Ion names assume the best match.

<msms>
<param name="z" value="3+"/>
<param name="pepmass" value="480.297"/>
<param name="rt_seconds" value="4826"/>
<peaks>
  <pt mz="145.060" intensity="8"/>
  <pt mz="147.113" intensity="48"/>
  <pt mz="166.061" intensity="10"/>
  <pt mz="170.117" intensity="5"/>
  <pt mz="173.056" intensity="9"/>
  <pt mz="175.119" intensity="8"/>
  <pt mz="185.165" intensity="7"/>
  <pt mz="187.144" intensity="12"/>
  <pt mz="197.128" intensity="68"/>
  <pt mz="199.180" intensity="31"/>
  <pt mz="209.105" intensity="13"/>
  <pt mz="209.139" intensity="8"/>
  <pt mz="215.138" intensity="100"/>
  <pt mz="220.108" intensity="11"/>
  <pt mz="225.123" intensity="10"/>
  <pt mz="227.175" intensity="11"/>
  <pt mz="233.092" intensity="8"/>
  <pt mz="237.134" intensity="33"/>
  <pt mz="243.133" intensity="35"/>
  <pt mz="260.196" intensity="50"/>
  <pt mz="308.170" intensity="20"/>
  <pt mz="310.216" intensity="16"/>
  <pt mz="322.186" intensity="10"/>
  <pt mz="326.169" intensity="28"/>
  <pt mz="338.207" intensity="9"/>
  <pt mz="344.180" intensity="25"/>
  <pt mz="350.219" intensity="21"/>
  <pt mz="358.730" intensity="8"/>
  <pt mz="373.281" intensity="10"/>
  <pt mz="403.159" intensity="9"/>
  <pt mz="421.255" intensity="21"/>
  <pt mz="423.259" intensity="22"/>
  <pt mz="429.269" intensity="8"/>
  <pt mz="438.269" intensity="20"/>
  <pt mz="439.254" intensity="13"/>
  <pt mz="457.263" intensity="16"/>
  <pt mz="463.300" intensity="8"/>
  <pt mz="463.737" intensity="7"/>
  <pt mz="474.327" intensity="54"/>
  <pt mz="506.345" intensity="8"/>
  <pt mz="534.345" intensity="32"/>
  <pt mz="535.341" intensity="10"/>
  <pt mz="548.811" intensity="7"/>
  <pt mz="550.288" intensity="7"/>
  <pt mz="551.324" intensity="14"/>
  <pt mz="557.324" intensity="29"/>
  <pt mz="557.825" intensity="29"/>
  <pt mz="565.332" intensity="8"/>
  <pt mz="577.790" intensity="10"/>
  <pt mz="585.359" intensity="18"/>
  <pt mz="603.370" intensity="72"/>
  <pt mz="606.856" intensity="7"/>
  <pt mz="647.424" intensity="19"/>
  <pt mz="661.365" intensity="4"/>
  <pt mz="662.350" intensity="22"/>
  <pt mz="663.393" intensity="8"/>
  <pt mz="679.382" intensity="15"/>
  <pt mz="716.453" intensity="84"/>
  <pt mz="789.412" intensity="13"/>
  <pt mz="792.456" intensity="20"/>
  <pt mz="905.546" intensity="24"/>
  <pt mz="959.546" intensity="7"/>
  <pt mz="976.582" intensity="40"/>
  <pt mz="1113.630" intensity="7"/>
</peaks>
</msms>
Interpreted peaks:
260.196  y2
147.113  y1
976.582  y8
534.345  b5
199.180  a2
557.825  y9^2 iso1
557.324  y9^2
905.546  y7
423.259  y3
662.350  y5-NH3
350.219  int(IVH)
421.255  int(IVHA)
792.456  y6
308.170  int(VHA)
647.424  b6
679.382  y5
551.324  y4
227.175  b2
322.186  int(HAL)
506.345  a5
463.300  b4
663.393  y11^2
1113.630  y9
548.811  y9-NH3^2
959.546  y8-NH3
606.856  y10^2
Proposed peptide: IIVHALLQQYLK (prob. 99%)
Elemental formula: C69H115N17O16; Explained intensity: 40%; Bond coverage: 11 of 11; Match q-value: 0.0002; Neutral mass: 1437.869 Da

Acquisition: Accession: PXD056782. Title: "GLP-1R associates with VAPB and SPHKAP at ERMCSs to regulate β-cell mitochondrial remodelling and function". The material is from Rattus norvegicus. Sample conditions: material: beta cell line (insulinoma cells); extract: anti-FLAG co-immunoprecipitate, on-bead tryptic digest. The digesting enzyme was trypsin. These are HCD spectra acquired on Q Exactive.